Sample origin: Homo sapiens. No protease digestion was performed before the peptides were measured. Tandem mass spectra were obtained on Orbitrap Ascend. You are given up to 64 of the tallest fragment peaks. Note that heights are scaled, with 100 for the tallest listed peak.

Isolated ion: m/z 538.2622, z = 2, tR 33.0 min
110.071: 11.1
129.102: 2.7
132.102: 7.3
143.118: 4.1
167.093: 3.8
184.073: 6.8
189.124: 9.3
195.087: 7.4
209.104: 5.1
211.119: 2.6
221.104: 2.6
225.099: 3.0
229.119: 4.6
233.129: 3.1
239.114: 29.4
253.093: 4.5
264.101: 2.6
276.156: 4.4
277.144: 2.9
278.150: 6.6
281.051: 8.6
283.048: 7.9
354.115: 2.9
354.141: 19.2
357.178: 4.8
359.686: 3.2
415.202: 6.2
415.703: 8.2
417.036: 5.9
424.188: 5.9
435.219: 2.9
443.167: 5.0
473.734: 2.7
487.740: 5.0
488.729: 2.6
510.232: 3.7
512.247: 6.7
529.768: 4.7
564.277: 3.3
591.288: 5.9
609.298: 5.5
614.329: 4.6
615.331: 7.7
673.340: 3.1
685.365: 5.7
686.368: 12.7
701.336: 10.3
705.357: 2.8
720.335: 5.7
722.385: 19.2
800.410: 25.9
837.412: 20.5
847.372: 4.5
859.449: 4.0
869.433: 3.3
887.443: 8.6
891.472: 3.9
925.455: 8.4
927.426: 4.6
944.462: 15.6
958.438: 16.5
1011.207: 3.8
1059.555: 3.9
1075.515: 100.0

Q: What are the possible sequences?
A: THDPLHQEV
Reliability: 0.99
Lower-ranked matches: n/a

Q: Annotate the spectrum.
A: 110.071 [immonium H] | 211.119 [a2] | 221.104 [b2-H2O] | 229.119 [y2-H2O] | 239.114 [b2] | 354.141 [b3] | 357.178 [y3-H2O] | 415.202 [b7²⁺] | 487.740 [y8²⁺] | 512.247 [y4] | 564.277 [b5] | 673.340 [a6] | 701.336 [b6] | 705.357 [y6-NH3] | 722.385 [y6] | 837.412 [y7] | 958.438 [b8] | 1075.515 [p]

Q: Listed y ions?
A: y4, y6, y7 and y8.